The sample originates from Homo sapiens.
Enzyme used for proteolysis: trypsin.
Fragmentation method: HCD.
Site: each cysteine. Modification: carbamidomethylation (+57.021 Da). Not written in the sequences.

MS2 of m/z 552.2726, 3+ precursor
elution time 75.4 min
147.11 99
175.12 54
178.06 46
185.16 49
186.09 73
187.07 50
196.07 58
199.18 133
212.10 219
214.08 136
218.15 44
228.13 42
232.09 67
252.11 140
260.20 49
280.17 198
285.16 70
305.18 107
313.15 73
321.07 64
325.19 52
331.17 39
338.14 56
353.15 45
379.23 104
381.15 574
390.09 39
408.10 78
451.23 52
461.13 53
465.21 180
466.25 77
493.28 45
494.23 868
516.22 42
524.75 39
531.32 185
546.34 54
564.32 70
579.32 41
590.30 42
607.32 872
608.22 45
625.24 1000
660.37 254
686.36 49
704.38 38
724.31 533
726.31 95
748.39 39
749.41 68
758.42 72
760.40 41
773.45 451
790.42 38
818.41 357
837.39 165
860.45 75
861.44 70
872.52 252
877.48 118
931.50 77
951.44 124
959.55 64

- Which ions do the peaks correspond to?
  y1: 147.11
internal PN: 212.10
y2: 218.15
internal NL: 228.13
b2: 252.11
y3: 305.18
internal CC: 321.07
internal LPN: 325.19
a3: 353.15
b3: 381.15
internal CCS-18: 390.09
internal CCS: 408.10
y4: 465.21
internal HEIL: 493.28
b4: 494.23
y9^2+: 524.75
a5: 579.32
b5: 607.32
y5-17: 608.22
y5: 625.24
b6-18: 686.36
b6: 704.38
y6: 724.31
a7: 790.42
b7: 818.41
y7: 837.39
b8: 931.50
y8: 951.44

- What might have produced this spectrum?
  (carb)-AHEILPNLVCCSAK - 0.99

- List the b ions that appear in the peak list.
  b2, b3, b4, b5, b6, b7 and b8.

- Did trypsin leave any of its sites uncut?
  Count: 0.